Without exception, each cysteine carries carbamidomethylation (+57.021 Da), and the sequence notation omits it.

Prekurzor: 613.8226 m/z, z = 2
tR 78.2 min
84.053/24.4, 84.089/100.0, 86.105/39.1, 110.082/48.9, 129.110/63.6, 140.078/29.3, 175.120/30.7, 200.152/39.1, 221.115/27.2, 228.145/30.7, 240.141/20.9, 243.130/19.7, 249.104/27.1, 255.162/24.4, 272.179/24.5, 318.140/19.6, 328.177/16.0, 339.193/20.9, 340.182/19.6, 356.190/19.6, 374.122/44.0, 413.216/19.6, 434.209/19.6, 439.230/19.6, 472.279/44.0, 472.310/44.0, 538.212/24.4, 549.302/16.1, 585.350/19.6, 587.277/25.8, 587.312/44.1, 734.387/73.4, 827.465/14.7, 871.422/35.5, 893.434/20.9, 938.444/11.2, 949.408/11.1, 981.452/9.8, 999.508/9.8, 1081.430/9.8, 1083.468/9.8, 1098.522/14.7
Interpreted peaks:
ion	m/z
y(1) +R	175.120
y(4) +LSP	472.279
y(5) +D	587.312
y(6) +F	734.387
y(8) +QH	999.508
b(3) +LNQ	356.190
b(8)-NH3	938.444
Call: LNQHFDLSPR (99%)
PTMs: none
Elemental formula: C54H83N17O16
Precursor mass error: +8.4 ppm
Share of listed intensity explained: 20%
Backbone bonds with an ion: 6 of 9
From protein: Flagellum-specific ATP synthase (fliI, O07025)
Position in protein: 10-19
Species: Helicobacter pylori
Neutral mass: 1225.631 Da

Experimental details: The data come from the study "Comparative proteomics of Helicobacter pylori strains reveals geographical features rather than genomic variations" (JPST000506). The sample: organism: Helicobacter pylori. The proteins were cleaved with trypsin.